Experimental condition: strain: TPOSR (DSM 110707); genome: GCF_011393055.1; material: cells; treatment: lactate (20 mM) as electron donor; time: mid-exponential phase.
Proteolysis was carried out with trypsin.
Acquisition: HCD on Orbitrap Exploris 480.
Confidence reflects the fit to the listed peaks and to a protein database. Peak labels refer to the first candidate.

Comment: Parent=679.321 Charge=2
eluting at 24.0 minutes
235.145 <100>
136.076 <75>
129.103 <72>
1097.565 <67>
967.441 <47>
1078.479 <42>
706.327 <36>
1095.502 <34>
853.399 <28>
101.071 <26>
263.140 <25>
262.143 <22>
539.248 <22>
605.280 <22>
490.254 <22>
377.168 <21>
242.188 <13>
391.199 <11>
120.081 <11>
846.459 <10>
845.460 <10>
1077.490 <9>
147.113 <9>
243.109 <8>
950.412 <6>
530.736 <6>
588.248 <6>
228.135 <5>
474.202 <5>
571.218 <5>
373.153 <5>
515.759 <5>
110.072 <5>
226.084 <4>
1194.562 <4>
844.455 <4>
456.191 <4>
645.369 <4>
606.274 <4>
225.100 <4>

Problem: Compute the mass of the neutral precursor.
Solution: 1356.627 Da, calculated as (m/z − 1.00728) × 2.

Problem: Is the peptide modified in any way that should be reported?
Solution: No, none to report.

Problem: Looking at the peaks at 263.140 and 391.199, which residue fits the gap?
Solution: A gap of 128.059 fits glutamine (Q), residue mass 128.059.

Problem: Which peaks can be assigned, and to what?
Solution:
m/z 101.07: imm Q
m/z 120.08: imm F
m/z 129.10: y1-H2O
m/z 136.08: imm Y
m/z 147.11: y1
m/z 228.14: int VQ
m/z 235.15: a2
m/z 243.11: int QN
m/z 262.14: y2
m/z 263.14: b2
m/z 377.17: y3
m/z 391.20: b3
m/z 490.25: y4
m/z 539.25: y9-H2O^2
m/z 588.25: y5-NH3
m/z 605.28: y5
m/z 706.33: y6
m/z 853.40: y7
m/z 950.41: y8-NH3
m/z 967.44: y8
m/z 1077.49: y9-H2O
m/z 1095.50: y9
m/z 1194.56: y10

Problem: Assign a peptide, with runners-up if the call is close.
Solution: YVQNFTDIDDK
Est. probability: 99%